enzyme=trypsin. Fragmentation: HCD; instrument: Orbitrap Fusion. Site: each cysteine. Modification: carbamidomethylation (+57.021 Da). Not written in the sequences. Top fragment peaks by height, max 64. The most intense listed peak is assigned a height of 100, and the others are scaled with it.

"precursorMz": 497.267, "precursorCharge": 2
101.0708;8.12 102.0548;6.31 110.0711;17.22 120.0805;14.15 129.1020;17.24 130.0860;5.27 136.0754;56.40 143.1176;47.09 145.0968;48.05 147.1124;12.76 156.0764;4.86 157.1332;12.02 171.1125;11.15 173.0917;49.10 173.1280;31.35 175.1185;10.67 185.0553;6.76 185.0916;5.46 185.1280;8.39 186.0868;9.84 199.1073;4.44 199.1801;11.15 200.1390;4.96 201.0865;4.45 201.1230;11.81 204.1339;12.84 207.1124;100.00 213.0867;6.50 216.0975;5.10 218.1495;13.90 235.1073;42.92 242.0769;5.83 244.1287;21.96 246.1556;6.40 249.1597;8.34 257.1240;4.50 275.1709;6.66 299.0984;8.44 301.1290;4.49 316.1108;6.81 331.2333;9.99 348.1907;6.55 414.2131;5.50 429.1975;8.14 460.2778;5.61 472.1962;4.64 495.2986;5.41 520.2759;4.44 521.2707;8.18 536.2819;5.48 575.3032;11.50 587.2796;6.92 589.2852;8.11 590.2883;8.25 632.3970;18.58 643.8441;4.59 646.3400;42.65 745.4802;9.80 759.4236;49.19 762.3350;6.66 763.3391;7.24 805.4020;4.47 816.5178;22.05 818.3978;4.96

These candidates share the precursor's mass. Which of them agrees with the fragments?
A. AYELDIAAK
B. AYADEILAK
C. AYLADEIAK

The answer is C. A count of matched b and y ions gives 4 for A, 5 for B and 9 for C.

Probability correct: 99%
Ions assigned:
imm. E 102.0548
y1-H2O 129.1020
y1-NH3 130.0860
imm. Y 136.0754
y1 147.1124
y2-H2O 200.1390
y2-NH3 201.1230
a2 207.1124
y2 218.1495
b2 235.1073
internal ADE 316.1108
y3 331.2333
b3 348.1907
internal LADE 429.1975
y4 460.2778
y5 575.3032
y6 646.3400
y7 759.4236